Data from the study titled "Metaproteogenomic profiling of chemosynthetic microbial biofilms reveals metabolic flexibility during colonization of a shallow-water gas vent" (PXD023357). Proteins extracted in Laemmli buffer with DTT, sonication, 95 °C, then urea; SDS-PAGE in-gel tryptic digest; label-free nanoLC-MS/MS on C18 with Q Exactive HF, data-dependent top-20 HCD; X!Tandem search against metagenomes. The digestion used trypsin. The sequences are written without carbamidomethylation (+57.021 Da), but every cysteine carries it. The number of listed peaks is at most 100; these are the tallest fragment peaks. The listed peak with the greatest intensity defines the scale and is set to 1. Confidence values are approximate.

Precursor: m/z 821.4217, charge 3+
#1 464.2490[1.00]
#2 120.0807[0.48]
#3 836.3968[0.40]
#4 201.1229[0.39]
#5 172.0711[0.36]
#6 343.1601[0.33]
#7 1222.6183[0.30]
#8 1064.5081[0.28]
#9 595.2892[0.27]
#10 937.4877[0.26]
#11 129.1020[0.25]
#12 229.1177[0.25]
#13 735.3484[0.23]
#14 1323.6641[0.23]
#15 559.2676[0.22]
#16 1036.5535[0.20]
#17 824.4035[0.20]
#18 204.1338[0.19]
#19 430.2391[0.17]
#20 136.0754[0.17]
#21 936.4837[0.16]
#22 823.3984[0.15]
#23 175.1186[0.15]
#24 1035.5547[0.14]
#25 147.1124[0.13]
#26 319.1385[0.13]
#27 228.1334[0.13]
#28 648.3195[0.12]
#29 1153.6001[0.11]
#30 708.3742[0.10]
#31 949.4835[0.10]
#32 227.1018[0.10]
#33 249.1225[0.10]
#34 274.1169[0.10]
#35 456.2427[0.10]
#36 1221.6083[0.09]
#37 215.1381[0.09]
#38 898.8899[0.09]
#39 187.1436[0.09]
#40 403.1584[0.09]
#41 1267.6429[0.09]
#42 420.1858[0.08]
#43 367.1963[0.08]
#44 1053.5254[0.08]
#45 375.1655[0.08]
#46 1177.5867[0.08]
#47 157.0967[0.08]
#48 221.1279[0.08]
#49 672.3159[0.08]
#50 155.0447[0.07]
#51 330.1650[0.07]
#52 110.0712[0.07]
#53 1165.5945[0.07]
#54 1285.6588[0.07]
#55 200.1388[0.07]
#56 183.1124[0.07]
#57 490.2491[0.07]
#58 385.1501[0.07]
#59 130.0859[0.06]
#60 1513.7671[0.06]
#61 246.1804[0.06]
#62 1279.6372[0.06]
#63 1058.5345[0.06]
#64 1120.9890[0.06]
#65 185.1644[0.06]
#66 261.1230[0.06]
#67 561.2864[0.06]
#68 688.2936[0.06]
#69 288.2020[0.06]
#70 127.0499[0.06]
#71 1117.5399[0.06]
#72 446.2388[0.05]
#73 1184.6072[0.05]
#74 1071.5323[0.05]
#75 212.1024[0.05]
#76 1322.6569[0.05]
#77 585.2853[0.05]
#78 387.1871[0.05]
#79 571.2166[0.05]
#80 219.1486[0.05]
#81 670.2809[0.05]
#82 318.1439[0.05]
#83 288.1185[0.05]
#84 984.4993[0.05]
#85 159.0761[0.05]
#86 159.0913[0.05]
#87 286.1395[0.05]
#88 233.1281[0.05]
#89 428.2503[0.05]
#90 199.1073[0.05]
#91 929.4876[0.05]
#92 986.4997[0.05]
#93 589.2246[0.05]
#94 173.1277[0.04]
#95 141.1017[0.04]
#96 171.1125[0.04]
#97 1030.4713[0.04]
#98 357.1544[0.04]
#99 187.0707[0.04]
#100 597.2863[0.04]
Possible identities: unknown